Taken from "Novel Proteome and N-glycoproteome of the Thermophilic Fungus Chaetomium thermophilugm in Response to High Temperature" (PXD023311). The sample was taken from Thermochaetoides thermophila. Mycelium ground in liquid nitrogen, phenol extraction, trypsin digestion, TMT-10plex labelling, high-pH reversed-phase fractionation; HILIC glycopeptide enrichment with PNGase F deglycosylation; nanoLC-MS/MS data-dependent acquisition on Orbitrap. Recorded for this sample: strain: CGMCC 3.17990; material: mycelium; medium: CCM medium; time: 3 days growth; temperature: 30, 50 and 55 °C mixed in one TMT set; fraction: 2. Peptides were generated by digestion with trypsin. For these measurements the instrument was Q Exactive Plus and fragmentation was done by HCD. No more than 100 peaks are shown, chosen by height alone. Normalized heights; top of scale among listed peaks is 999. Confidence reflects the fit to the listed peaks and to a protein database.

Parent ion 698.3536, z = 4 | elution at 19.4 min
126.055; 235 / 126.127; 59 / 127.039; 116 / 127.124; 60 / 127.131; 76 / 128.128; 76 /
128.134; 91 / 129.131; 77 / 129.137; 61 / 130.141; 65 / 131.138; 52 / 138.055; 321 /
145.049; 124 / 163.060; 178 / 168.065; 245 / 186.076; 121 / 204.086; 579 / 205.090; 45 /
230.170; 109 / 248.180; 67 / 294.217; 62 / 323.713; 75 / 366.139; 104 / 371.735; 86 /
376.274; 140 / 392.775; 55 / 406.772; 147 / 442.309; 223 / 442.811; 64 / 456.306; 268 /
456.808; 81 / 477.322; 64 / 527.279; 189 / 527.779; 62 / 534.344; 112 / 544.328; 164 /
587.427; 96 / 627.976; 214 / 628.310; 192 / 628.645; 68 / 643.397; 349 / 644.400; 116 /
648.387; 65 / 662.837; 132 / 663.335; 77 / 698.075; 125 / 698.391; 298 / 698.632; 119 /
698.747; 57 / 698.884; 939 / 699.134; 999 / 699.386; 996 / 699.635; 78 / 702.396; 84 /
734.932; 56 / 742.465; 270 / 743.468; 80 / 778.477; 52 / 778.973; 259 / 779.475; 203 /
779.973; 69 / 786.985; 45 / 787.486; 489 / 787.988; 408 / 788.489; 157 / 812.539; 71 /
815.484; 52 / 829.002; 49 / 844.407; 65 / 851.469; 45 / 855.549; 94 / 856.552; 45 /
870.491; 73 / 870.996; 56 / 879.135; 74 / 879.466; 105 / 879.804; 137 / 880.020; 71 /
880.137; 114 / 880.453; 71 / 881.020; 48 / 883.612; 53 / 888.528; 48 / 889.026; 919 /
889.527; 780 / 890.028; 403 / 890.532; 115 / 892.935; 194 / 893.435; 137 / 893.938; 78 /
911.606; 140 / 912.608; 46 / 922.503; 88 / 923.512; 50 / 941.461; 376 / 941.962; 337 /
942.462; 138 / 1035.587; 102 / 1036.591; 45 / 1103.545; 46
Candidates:
  [TMT6plex]-SLNVVLAN[Glycan:HexNAc2Hex5]GTK[TMT6plex] - highly likely
Mods: a TMT 6/10/11-plex tag on the N-terminus, an N-glycan of composition HexNAc2Hex5 on N8 and a TMT 6/10/11-plex tag on K11
Monoisotopic mass: 2789.3834 Da
Bonds covered: 8 of 10
Taxon: Chaetomium thermophilum
Fragment annotation:
Y1++	889.026
Y1++ isotope	889.527
ox HexNAc	204.086
Y0++	787.486
Y0++ isotope	787.988
Y1++ 2nd isotope	890.028
b4+	643.397
ox HexNAc fragment	138.055
b5+	742.465
ox HexNAc-2H2O	168.065
b3+	544.328
Y0++ 2nd isotope	788.489
y1+	376.274
ox HexNAc-H2O	186.076
b4+ isotope	644.400
Y1++ 3rd isotope	890.532
y3+	534.344
cleaved tag	230.170
ox HexHexNAc	366.139
b6+	855.549
tag reporter	128.134
y5-NH3+	702.396
b5+ isotope	743.468
tag reporter	129.131
tag reporter	128.128
tag reporter	127.131
y4+	648.387
tag reporter	130.141
y2+	477.322
tag reporter	129.137
tag reporter	127.124
tag reporter	126.127
y6-NH3+	815.484
tag reporter	131.138
ox HexNAc isotope	205.090
b6+ isotope	856.552